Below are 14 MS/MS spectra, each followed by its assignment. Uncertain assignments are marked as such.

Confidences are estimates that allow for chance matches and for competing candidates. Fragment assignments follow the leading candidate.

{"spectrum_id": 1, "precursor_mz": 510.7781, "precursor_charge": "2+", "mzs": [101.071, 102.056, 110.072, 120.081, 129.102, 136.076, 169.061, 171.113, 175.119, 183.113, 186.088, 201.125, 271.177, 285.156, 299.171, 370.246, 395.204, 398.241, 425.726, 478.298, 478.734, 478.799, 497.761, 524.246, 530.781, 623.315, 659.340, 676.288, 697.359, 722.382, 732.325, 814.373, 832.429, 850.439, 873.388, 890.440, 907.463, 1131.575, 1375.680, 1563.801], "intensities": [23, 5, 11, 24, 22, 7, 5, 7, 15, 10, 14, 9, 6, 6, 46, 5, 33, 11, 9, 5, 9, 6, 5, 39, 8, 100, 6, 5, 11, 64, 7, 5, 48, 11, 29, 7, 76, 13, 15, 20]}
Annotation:
y1+: 175.119
y3+: 395.204
y4+: 524.246
y5+: 623.315
y6+: 722.382
y7+: 850.439
y7++: 425.726
y8+: 907.463
b2+: 171.113
b3+: 299.171
b4+: 398.241
y7-H2O+: 832.429
y8-NH3+: 890.440
a3+: 271.177
a4+: 370.246
internal GQ: 186.088
internal GQV: 285.156
immonium Q: 101.071
immonium E: 102.056
immonium Y: 136.076
Top hit: IGQVVEGYR
ID confidence: 0.99
Other candidates: none close
Calculated monoisotopic mass: 1019.5400 Da

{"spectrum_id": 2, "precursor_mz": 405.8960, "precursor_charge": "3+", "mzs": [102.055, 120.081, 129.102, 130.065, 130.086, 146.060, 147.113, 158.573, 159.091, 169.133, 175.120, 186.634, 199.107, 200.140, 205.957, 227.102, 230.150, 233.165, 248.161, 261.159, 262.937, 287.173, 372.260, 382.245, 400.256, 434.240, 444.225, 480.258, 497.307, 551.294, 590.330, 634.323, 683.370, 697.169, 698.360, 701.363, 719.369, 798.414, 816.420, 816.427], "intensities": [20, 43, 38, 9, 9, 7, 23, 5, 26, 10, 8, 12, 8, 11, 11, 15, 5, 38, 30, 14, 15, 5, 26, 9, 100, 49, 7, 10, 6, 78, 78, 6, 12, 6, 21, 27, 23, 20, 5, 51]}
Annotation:
y1+: 147.113
y2+: 248.161
y3+: 434.240
y5+: 590.330
y6+: 719.369
y7+: 816.427
b2+: 200.140
b3+: 287.173
b4+: 400.256
b5+: 497.307
b7+: 683.370
y1-H2O+: 129.102
y1-NH3+: 130.086
y2-H2O+: 230.150
y6-H2O+: 701.363
y7-H2O+: 798.414
b4-H2O+: 382.245
a4+: 372.260
internal PE-CO: 199.107
internal PE: 227.102
internal GVWT: 444.225
immonium E: 102.055
immonium W: 159.091
Top hit: KASIPEGVWTK
ID confidence: 0.99
Other candidates: none close
Calculated monoisotopic mass: 1214.6659 Da

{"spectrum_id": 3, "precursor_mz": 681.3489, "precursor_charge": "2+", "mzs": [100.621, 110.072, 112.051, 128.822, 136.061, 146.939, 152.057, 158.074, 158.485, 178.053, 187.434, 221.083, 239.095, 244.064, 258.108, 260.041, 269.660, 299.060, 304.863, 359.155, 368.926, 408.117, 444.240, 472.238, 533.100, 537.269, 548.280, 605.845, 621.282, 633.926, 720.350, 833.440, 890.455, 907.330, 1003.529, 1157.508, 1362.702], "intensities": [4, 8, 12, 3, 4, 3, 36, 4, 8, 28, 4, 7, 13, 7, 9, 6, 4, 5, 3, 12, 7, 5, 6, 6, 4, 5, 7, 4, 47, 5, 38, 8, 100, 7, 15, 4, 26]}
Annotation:
y7+: 621.282
y8+: 720.350
y9+: 833.440
y10+: 890.455
b3+: 258.108
b4+: 359.155
b5+: 472.238
Top hit: AGETLGIVGESGSGK
ID confidence: 0.90
Other candidates: none close
Calculated monoisotopic mass: 1360.6834 Da

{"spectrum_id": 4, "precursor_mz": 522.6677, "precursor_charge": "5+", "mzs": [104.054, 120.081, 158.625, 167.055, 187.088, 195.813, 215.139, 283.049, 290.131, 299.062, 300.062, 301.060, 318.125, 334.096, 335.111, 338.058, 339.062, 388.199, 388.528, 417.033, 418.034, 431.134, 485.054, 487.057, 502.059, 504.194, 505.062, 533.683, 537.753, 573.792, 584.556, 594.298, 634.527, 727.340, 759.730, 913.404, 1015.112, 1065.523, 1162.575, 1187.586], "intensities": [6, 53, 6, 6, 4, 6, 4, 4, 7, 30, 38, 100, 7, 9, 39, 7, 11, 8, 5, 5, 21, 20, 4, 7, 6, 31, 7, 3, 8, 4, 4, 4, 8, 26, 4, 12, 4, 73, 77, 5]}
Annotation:
y9+: 1065.523
y10+: 1162.575
y10+++: 388.199
b9++: 537.753
b10+: 1187.586
b10++: 594.298
immonium F: 120.081
Top hit: EFVC[+57.0215]RPGDILLFPPGEIHHYGR
ID confidence: 0.60
Other candidates: none close

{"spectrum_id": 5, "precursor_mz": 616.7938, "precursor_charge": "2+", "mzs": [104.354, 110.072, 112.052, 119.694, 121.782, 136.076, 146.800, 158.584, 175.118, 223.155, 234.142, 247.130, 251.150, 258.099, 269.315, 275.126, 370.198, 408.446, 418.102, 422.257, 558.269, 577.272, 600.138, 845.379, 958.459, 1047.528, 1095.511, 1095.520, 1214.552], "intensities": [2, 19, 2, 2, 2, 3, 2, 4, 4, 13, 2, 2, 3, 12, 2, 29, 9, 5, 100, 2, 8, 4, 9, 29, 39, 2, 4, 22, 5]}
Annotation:
y1+: 175.118
y4+: 558.269
y7+: 845.379
y8+: 958.459
y9+: 1095.520
b2+: 275.126
b3-H2O+: 370.198
a2+: 247.130
internal HI-CO: 223.155
internal HI: 251.150
immonium H: 110.072
immonium Y: 136.076
Top hit: HHITADGYYR
ID confidence: 0.99
Other candidates: none close
Calculated monoisotopic mass: 1231.5734 Da

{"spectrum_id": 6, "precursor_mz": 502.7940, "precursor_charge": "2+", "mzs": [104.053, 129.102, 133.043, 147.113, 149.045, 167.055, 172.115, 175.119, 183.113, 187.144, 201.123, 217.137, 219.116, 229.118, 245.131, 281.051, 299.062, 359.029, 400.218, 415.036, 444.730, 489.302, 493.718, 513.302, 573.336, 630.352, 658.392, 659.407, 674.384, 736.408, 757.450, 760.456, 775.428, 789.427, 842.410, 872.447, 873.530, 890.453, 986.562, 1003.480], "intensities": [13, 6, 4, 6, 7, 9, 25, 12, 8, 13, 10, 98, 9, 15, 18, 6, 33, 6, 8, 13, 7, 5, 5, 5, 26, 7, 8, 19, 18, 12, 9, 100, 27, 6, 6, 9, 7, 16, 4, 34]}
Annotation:
y1+: 147.113
y4+: 489.302
y6+: 659.407
y7+: 760.456
y8+: 873.530
b2+: 245.131
y1-H2O+: 129.102
a2+: 217.137
internal TGIQ: 400.218
immonium M: 104.053
Top hit: MITGIQITK
ID confidence: 0.99
Other candidates: none close
Calculated monoisotopic mass: 1003.5736 Da

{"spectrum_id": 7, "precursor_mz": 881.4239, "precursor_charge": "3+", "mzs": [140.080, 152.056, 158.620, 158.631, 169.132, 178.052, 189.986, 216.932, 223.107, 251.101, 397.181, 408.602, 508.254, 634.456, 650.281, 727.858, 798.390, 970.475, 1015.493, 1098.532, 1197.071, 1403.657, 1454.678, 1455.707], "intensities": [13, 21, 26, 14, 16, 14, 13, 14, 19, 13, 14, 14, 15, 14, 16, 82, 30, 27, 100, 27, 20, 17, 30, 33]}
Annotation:
y8+: 1015.493
y8++: 508.254
y12++: 727.858
y20++: 1098.532
b2+: 251.101
a2+: 223.107
Top hit: YSPVEGADANALPDQVPEEVKEER
ID confidence: 0.60
Other candidates: none close

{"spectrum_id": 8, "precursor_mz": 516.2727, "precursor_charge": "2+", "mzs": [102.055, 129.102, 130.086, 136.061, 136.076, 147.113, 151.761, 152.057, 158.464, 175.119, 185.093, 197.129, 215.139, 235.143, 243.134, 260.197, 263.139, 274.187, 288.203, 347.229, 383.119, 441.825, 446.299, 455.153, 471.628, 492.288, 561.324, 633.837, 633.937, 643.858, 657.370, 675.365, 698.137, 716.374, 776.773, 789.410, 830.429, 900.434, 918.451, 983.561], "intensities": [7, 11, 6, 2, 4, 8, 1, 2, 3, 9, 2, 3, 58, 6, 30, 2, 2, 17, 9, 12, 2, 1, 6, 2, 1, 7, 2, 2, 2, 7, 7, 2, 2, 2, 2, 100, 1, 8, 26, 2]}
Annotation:
y1+: 147.113
y2+: 260.197
y3+: 347.229
y4+: 446.299
y5+: 561.324
y6+: 675.365
y8+: 789.410
y9+: 918.451
b2+: 243.134
y1-H2O+: 129.102
y1-NH3+: 130.086
y9-H2O+: 900.434
a2+: 215.139
immonium E: 102.055
Top hit: LEGGNDVSLK
ID confidence: 0.99
Other candidates: none close
Calculated monoisotopic mass: 1030.5295 Da

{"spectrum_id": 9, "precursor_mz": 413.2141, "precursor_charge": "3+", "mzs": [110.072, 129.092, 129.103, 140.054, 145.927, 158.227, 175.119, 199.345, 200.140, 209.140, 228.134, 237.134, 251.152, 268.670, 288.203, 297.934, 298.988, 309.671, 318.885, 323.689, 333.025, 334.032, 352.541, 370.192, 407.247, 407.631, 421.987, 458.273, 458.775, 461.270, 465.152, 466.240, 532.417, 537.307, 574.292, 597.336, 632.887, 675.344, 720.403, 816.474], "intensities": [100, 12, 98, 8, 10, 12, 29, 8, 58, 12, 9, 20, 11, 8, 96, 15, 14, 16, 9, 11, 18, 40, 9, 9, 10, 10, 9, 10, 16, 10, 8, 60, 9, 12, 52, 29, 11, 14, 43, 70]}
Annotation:
y1+: 175.119
y2+: 288.203
y5+: 574.292
y6+: 675.344
b2+: 251.152
b4+: 466.240
immonium H: 110.072
Top hit: LHQSPTGNDIR
ID confidence: 0.99
Other candidates: none close
Calculated monoisotopic mass: 1236.6211 Da

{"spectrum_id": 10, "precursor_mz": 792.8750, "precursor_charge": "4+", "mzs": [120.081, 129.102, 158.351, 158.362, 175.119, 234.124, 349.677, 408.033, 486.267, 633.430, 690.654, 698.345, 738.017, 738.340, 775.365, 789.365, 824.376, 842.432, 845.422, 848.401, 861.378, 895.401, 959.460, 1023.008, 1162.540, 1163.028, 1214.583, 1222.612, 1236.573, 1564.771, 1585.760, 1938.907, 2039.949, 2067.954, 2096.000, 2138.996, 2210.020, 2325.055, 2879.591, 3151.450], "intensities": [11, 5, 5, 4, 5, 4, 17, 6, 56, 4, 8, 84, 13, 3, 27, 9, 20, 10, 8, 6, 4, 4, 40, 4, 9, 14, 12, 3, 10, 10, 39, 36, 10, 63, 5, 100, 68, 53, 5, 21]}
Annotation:
y1+: 175.119
y4+: 486.267
y6+: 698.345
y6++: 349.677
y7+: 845.422
y8+: 959.460
b13+: 1564.771
b16+: 1938.907
b17+: 2067.954
b18+: 2138.996
b19+: 2210.020
b20++: 1162.540
b20+++: 775.365
b21+++: 824.376
a17+: 2039.949
immonium F: 120.081
Top hit: NQLRDEVDRTVTHMQDEAANFPDPVDR
ID confidence: 0.90
Other candidates: none close
Calculated monoisotopic mass: 3167.4690 Da

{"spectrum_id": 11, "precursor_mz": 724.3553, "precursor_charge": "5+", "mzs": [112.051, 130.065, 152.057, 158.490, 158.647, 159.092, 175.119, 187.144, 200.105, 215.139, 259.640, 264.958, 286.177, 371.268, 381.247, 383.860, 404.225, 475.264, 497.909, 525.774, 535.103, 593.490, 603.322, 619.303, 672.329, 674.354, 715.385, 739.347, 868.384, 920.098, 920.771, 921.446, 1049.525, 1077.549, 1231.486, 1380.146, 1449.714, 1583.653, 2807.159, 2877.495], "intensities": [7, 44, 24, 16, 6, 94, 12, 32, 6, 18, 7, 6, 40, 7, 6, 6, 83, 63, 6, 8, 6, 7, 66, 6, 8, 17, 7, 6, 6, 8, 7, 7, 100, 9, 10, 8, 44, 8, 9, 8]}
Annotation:
y1+: 175.119
y4+: 404.225
y5+: 475.264
y6+: 603.322
y7+: 674.354
b2+: 215.139
y26-NH3++: 1380.146
a2+: 187.144
internal AQ: 200.105
immonium W: 159.092
Top hit: TLNDAVEVKHADNTLTFGPRDGYADGWAQAGTAR
ID confidence: 0.60
Other candidates: none close

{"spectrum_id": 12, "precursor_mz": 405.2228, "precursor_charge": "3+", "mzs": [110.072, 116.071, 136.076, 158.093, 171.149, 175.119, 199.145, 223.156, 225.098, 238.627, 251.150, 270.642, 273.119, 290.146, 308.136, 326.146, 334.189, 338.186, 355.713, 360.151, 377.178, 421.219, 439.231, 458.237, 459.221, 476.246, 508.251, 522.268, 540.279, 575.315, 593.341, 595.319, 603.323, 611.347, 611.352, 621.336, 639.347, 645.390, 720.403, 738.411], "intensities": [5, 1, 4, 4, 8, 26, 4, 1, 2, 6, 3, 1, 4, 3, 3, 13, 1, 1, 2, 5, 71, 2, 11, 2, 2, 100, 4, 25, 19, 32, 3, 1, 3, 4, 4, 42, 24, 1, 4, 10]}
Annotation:
y1+: 175.119
y2+: 290.146
y3+: 377.178
y4+: 476.246
y4++: 238.627
y5+: 575.315
b3+: 326.146
b4+: 439.231
b5+: 540.279
b5++: 270.642
b6+: 639.347
b7+: 738.411
y1-NH3+: 158.093
y2-NH3+: 273.119
y3-NH3+: 360.151
y4-H2O+: 458.237
y4-NH3+: 459.221
b3-H2O+: 308.136
b4-H2O+: 421.219
b5-H2O+: 522.268
b6-H2O+: 621.336
b7-H2O+: 720.403
a6+: 611.352
internal VV-CO: 171.149
internal VV: 199.145
internal HI-CO: 223.156
internal SH: 225.098
internal HI: 251.150
immonium H: 110.072
Top hit: TSHITVVVSDR
ID confidence: 0.99
Other candidates: none close
Calculated monoisotopic mass: 1212.6463 Da

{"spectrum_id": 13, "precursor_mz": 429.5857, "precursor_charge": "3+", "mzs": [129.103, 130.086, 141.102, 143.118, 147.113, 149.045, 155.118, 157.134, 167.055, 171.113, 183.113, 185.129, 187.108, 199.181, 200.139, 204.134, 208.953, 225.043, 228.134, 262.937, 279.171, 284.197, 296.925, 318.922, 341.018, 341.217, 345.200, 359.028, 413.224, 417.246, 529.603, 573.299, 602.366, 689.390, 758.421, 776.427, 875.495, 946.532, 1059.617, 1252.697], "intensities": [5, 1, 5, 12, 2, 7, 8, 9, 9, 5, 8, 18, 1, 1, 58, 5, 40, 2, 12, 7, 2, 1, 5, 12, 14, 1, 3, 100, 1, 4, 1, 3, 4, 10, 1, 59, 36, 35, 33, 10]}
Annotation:
y1+: 147.113
y2+: 204.134
y5+: 417.246
y7+: 602.366
y8+: 689.390
y8++: 345.200
y9+: 776.427
y10+: 875.495
y11+: 946.532
y12+: 1059.617
b2+: 228.134
b3+: 341.217
y1-H2O+: 129.103
y1-NH3+: 130.086
y2-NH3+: 187.108
y9-H2O+: 758.421
a2+: 200.139
internal AV-CO: 143.118
internal IA-CO: 157.134
internal AV: 171.113
internal IA: 185.129
internal IAV: 284.197
Top hit: NIIAVSSGKGGVGK
ID confidence: 0.99
Other candidates: none close
Calculated monoisotopic mass: 1285.7354 Da

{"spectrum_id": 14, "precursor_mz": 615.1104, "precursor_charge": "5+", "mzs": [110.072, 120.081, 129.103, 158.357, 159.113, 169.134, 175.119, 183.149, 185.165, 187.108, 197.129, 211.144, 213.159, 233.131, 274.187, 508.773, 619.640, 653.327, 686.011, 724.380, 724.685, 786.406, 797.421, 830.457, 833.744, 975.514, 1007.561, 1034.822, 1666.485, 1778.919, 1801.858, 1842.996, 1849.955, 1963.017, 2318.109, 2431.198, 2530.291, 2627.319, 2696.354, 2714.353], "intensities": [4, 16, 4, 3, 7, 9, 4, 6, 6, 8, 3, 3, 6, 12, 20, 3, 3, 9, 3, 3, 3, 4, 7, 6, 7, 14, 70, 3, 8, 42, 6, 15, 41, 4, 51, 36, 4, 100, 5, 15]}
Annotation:
y1+: 175.119
y10+: 975.514
y19+++: 686.011
y21+: 2318.109
y22+: 2431.198
y23+: 2530.291
y25+: 2714.353
b2+: 187.108
y25-H2O+: 2696.354
a2+: 159.113
internal PV-CO: 169.134
internal VI-CO: 185.165
internal PV: 197.129
internal VI: 213.159
immonium H: 110.072
immonium F: 120.081
Top hit: VSGNSPVIFDVTHALQC[+57.0215]RDPFGAASGGRR
ID confidence: 0.90
Other candidates: none close
Calculated monoisotopic mass: 3070.5155 Da

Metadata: Derived from Escherichia coli. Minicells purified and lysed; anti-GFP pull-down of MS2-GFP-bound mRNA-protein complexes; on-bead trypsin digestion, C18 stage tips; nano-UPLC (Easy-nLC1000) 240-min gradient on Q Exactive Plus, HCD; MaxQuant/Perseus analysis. Enzyme: trypsin. Instrument used: Q Exactive Plus. These are deconvoluted peaks, so an ion of higher charge, the precursor included, can appear at its 1+ m/z.